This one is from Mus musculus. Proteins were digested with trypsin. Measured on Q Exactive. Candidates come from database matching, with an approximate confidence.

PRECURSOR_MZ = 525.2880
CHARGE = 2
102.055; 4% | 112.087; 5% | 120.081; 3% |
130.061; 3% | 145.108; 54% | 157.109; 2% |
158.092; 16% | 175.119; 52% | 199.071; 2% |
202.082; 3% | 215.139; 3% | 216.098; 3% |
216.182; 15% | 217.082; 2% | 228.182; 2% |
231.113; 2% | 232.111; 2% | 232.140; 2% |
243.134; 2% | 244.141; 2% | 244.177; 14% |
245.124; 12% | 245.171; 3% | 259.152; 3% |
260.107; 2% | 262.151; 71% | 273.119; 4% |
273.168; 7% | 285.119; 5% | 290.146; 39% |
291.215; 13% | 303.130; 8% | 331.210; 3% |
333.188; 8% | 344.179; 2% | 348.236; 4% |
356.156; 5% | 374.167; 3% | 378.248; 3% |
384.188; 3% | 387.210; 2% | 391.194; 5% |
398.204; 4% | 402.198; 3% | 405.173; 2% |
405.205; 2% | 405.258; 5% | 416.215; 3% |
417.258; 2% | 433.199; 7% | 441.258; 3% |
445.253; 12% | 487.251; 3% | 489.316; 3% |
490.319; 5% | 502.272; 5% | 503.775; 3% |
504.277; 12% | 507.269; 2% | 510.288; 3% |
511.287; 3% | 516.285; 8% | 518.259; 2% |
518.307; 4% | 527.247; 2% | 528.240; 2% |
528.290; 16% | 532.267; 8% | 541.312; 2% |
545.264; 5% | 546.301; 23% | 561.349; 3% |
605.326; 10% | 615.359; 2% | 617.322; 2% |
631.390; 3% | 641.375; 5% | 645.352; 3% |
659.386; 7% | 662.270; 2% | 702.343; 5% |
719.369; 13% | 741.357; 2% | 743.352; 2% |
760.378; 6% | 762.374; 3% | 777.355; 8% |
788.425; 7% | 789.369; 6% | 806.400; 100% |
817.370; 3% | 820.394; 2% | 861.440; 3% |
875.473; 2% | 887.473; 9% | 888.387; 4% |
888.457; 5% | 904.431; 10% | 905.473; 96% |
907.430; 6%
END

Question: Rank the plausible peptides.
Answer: [iTRAQ4plex]-VSNTLESR, probability 0.99

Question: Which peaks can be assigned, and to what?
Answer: 102.055: imm E | 112.087: imm R-NH3 | 145.108: tag ion | 157.109: y1-H2O+ | 158.092: y1-NH3+ | 175.119: y1+ | 199.071: int(ES-H2O) | 202.082: int(SN) | 215.139: int(TL) | 216.098: int(NT) | 216.182: a1+ | 217.082: int(ES) | 243.134: int(LE) | 244.141: y2-H2O+ | 244.177: b1+ | 245.124: y2-NH3+ | 262.151: y2+ | 285.119: int(SNT-H2O) | 303.130: int(SNT) | 331.210: b2+ | 344.179: int(TLE) | 374.167: y3-NH3+ | 391.194: y3+ | 416.215: int(SNTL) | 417.258: a3+ | 445.253: b3+ | 487.251: y4-NH3+ | 504.277: y4+ | 516.285: p-H2O++ | 518.307: a4+ | 528.290: b4-H2O+ | 546.301: b4+ | 605.326: y5+ | 631.390: a5+ | 641.375: b5-H2O+ | 659.386: b5+ | 702.343: y6-NH3+ | 719.369: y6+ | 788.425: b6+ | 789.369: y7-NH3+ | 806.400: y7+

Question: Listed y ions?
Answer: y1, y2, y3, y4, y5, y6 and y7.

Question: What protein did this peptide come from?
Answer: V-type proton ATPase subunit E 1 (Atp6v1e1, P50518), residues 192 to 199 (not unique: other genes encoding it, 1).

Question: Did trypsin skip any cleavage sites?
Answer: Count: 0.